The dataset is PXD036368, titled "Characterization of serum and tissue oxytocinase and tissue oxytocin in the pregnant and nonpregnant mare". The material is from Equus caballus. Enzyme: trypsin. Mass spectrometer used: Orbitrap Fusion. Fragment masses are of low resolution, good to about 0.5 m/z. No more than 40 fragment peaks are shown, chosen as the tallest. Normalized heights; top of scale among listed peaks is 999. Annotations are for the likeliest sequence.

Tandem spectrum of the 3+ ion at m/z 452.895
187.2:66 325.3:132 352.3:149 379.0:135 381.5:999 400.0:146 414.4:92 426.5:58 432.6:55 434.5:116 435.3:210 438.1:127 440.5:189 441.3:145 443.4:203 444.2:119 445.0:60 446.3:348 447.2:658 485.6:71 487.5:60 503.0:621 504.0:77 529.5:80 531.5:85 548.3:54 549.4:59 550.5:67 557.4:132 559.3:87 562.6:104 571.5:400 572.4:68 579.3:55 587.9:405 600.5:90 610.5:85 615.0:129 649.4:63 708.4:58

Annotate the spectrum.
434.5 y3+, 562.6 y4+, 649.4 y5+, 325.3 y5++, 531.5 y8++, 610.5 y10++, 579.3 b5+, 708.4 b6+, 447.2 precursor-H2O+++

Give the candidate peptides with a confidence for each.
HSAPWESKWTK
Confidence in the match: 0.98

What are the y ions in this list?
y3, y4, y5, y8 and y10.

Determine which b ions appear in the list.
b5 and b6.